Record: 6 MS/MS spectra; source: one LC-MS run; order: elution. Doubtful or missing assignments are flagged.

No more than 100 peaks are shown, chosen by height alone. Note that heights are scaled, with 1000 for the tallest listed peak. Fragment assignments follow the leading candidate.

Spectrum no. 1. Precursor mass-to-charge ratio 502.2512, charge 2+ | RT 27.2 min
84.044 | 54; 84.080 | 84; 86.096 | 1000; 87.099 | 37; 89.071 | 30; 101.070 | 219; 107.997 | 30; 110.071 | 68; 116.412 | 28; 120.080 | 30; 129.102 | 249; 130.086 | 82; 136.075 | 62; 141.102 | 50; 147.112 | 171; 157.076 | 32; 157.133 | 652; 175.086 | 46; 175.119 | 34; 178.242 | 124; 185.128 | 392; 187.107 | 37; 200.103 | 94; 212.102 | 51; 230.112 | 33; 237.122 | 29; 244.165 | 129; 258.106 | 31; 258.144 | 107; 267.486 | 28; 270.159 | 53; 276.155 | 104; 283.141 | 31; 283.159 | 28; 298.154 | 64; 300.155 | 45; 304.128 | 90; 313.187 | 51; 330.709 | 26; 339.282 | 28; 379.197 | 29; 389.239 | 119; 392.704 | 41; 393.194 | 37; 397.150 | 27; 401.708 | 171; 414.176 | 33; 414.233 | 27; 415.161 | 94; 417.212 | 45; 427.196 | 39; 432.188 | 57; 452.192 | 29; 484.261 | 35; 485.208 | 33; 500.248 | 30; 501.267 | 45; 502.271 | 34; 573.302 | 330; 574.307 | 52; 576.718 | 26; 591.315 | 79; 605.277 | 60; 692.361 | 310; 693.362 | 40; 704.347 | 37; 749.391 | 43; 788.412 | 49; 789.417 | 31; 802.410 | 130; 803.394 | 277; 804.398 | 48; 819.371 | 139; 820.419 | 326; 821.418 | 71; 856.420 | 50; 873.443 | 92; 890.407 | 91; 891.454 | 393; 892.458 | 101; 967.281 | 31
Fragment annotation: nothing assigned
Match: no reliable match

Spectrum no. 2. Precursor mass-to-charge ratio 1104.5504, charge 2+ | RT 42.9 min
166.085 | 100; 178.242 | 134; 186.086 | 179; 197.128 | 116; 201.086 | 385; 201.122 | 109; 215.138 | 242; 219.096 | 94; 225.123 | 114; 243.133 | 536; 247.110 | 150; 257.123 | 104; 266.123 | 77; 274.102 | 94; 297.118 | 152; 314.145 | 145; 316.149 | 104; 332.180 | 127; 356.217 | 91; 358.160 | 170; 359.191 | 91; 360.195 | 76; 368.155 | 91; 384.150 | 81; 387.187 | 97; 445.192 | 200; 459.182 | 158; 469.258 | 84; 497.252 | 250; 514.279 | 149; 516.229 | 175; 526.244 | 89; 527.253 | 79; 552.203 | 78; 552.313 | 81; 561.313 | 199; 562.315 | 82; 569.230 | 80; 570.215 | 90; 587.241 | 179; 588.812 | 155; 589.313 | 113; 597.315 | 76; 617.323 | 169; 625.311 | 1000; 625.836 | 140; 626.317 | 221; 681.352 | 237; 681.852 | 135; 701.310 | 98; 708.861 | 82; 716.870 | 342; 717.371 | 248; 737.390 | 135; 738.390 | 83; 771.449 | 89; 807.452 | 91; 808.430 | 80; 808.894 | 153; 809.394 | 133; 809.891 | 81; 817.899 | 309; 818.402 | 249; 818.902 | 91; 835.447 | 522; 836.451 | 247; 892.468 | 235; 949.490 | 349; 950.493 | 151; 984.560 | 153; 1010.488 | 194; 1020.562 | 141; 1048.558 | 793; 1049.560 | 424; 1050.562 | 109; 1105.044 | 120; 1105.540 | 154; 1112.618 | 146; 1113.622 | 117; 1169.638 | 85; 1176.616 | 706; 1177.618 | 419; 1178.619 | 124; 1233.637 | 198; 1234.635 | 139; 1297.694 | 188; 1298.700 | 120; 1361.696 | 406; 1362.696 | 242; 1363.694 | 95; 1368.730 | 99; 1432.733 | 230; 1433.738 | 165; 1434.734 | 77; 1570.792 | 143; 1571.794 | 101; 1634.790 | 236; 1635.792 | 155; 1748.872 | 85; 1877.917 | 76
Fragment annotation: 219.096 -> y2+; 332.180 -> y3+; 247.110 -> b2+; 497.252 -> b4+; 625.311 -> b5+; 835.447 -> b7+; 892.468 -> b8+; 949.490 -> b9+; 1048.558 -> b10+; 1176.616 -> b11+; 588.812 -> b11++; 1233.637 -> b12+; 617.323 -> b12++; 1361.696 -> b13+; 681.352 -> b13++; 1432.733 -> b14+; 716.870 -> b14++; 1634.790 -> b16+; 817.899 -> b16++; 201.086 -> y2-H2O+; 561.313 -> b5-CH4SO+; 771.449 -> b7-CH4SO+; 984.560 -> b10-CH4SO+; 1112.618 -> b11-CH4SO+; 1169.638 -> b12-CH4SO+; 1297.694 -> b13-CH4SO+; 1368.730 -> b14-CH4SO+; 1570.792 -> b16-CH4SO+; 808.894 -> b16-H2O++; 469.258 -> a4+; 597.315 -> a5+; 807.452 -> a7+; 1020.562 -> a10+; 186.086 -> int(QG); 215.138 -> int(IE-CO); 225.123 -> int(IE-H2O); 243.133 -> int(IE); 257.123 -> int(GQA); 266.123 -> int(HQ); 274.102 -> int(ASD); 314.145 -> int(QGQ); 316.149 -> int(SDI); 356.217 -> int(IEI); 358.160 -> int(DIE); 387.187 -> int(ASDI); 445.192 -> int(SDIE); 526.244 -> int(M[Oxidation]IHQ); 552.313 -> int(PLGGVQ); 562.315 -> b5-CH4SO+ 13C; 589.313 -> b11++ 13C; 626.317 -> b5+ 13C; 681.852 -> b13++ 13C; 717.371 -> b14++ 13C; 809.394 -> b16-H2O++ 13C; 809.891 -> b16-H2O++ 13C2; 818.402 -> b16++ 13C; 818.902 -> b16++ 13C2; 836.451 -> b7+ 13C; 950.493 -> b9+ 13C; 1049.560 -> b10+ 13C; 1050.562 -> b10+ 13C2; 1113.622 -> b11-CH4SO+ 13C; 1177.618 -> b11+ 13C; 1178.619 -> b11+ 13C2; 1234.635 -> b12+ 13C; 1298.700 -> b13-CH4SO+ 13C; 1362.696 -> b13+ 13C; 1363.694 -> b13+ 13C2; 1433.738 -> b14+ 13C; 1434.734 -> b14+ 13C2; 1571.794 -> b16-CH4SO+ 13C; 1635.792 -> b16+ 13C
Match: VM[Oxidation]IHQPLGGVQGQASDIEIEA, confident
Precursor mass error: -1.4 ppm | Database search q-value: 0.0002

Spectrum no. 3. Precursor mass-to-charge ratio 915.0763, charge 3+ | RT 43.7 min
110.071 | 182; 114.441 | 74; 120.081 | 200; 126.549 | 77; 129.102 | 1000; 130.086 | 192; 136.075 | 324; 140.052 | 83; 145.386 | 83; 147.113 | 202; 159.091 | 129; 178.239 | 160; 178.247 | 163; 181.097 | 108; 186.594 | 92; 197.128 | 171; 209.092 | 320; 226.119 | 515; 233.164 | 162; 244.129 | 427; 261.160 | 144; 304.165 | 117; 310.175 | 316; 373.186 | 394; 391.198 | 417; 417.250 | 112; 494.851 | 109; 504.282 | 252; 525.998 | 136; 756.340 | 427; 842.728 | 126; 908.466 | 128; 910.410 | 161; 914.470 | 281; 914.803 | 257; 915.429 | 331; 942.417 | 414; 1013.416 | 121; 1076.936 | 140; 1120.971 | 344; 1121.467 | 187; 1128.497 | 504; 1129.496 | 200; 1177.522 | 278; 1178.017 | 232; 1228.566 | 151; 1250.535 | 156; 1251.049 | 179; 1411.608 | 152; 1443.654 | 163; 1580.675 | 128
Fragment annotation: nothing assigned
Match: unknown

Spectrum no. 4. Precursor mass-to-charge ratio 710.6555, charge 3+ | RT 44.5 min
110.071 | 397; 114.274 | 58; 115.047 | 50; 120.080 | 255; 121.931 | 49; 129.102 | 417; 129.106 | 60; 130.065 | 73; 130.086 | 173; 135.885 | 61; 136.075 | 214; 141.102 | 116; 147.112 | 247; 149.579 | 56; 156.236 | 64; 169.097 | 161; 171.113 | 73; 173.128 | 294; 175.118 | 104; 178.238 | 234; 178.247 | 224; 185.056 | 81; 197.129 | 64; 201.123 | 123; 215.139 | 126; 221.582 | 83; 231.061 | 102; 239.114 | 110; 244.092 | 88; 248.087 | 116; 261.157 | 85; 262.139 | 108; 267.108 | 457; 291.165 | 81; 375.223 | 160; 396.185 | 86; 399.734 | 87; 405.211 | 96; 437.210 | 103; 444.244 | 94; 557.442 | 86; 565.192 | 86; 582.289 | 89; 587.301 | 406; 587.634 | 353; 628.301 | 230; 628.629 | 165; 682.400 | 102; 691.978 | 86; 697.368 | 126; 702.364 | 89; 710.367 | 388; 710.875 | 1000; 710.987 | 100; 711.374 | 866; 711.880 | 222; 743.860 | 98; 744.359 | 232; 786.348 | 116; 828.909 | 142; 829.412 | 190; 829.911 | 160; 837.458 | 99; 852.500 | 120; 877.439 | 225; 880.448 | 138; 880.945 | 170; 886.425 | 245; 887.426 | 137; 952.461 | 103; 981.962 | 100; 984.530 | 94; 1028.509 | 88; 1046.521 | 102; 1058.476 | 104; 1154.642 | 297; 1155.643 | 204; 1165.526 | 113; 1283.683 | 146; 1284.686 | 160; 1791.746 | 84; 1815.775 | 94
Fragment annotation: 147.112 -> y1+; 291.165 -> y3+; 405.211 -> y4+; 786.348 -> y7+; 1165.526 -> y10+; 743.860 -> y13++; 828.909 -> y15++; 886.425 -> y16++; 231.061 -> b2+; 129.102 -> y1-H2O+; 130.086 -> y1-NH3+; 110.071 -> imm H; 120.080 -> imm F; 829.412 -> y15++ 13C; 829.911 -> y15++ 13C2
Match: DDQDGLAHLLEHM[Dioxidation]AFNGSK, probable
Precursor mass error: -1.7 ppm | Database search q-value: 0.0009

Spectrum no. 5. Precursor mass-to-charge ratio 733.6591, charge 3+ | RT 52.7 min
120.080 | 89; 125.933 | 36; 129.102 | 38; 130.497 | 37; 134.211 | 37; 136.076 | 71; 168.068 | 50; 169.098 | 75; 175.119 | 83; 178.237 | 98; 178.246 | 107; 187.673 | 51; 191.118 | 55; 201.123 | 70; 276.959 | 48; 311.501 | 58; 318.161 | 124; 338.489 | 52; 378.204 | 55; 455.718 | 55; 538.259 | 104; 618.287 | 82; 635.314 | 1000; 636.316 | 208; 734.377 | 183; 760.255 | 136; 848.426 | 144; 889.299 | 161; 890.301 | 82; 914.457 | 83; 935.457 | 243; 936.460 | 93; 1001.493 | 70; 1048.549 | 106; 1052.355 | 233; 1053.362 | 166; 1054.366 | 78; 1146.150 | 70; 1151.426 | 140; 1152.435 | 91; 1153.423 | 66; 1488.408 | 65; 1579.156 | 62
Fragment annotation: 175.119 -> y1+; 538.259 -> y4+; 635.314 -> y5+; 318.161 -> y5++; 848.426 -> y7+; 935.457 -> y8+; 1048.549 -> y9+; 760.255 -> b6+; 889.299 -> b7+; 1052.355 -> b8+; 1151.426 -> b9+; 618.287 -> y5-NH3+; 191.118 -> a2+; 169.098 -> int(PA); 201.123 -> int(LS); 120.080 -> imm F; 136.076 -> imm Y; 636.316 -> y5+ 13C; 890.301 -> b7+ 13C; 936.460 -> y8+ 13C; 1053.362 -> b8+ 13C; 1054.366 -> b8+ 13C2; 1152.435 -> b9+ 13C
Match: FALLDM[Oxidation]EYVLSNVPAYER, carrying an iron(III) ion in place of three protons (+52.911 Da) at an undetermined site, probable

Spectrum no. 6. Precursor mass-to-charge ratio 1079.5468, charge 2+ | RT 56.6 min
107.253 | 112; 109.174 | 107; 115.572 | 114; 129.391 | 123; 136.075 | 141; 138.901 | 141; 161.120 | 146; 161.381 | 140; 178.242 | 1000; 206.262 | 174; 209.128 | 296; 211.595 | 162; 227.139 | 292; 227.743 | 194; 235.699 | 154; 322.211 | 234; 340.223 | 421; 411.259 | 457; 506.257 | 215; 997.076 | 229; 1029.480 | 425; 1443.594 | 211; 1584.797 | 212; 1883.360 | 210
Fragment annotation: 506.257 -> y5+; 1029.480 -> y10+; 227.139 -> b2+; 340.223 -> b3+; 411.259 -> b4+; 209.128 -> b2-H2O+; 322.211 -> b3-H2O+; 136.075 -> imm Y
Match: [Delta:H(2)C(2)]-VTLAYDDVLLSSSYVSGTNK, possible

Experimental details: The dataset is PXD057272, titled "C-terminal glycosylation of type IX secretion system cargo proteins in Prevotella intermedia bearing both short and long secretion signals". In terms of species, the sample is from Prevotella intermedia ATCC 25611 = DSM 20706. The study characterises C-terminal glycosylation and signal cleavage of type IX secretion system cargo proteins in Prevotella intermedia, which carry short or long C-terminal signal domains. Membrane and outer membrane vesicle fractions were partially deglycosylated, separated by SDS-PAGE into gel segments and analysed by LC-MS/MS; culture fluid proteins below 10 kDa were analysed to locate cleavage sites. Recorded for this sample: strain: ATCC 25611; medium: brain-heart infusion and tryptic soy broth with hemin, vitamin K and cysteine; time: 24 h growth. Digestion enzyme: trypsin. Spectra from Orbitrap Fusion Lumos, fragmentation method HCD.